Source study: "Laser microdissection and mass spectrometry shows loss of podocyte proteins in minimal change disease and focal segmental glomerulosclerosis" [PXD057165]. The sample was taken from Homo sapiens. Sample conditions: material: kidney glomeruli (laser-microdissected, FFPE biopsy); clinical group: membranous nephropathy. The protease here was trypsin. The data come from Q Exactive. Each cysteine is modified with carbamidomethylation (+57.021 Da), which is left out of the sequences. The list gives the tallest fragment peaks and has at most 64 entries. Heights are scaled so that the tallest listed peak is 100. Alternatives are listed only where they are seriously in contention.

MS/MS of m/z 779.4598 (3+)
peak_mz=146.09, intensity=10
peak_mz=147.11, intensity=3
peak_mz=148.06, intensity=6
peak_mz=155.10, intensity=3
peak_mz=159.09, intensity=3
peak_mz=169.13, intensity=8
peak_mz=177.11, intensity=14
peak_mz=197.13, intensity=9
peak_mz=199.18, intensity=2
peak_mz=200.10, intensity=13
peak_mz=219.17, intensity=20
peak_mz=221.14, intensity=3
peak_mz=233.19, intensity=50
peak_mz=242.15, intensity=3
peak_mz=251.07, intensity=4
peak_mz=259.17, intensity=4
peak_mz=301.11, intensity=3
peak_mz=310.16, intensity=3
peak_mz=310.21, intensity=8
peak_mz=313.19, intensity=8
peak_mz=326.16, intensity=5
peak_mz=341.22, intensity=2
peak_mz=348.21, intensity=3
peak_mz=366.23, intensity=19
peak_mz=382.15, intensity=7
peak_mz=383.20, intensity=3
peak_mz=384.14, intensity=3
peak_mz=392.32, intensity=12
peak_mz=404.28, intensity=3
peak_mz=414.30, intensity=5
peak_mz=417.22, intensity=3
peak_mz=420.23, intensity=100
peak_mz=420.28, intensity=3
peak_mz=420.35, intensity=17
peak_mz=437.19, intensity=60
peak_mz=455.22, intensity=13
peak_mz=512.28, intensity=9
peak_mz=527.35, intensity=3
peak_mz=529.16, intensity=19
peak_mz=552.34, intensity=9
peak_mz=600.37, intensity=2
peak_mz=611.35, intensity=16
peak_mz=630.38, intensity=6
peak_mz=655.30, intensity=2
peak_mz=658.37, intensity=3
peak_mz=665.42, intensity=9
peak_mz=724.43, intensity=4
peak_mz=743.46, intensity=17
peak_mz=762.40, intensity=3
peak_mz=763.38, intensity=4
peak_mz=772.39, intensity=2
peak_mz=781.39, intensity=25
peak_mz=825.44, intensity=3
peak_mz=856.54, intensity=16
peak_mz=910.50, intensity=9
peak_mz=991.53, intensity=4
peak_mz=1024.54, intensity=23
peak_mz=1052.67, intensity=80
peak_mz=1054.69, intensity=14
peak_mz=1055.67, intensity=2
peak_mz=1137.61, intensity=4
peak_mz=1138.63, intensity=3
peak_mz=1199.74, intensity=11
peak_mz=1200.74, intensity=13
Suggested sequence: AQIQAVIDANIFPVLIEILQK
Confidence: 0.99
Modified residues: none
Elemental formula: C109H182N26O30
Precursor error: +2.6 ppm
Intensity explained: 35%
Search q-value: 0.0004
Neutral mass: 2335.358 Da
Fragment ions: 147.11 (y1), 630.38 (y5), 743.46 (y6), 856.54 (y7), 1052.67 (y9), 1199.74 (y10), 600.37 (y10++), 200.10 (b2), 313.19 (b3), 512.28 (b5), 611.35 (b6), 724.43 (b7), 910.50 (b9), 1024.54 (b10), 1137.61 (b11), 301.11 (int. DAN), 310.21 (int. PVL), 552.34 (int. PVLIE), 665.42 (int. PVLIEI), 1200.74 (y10 13C)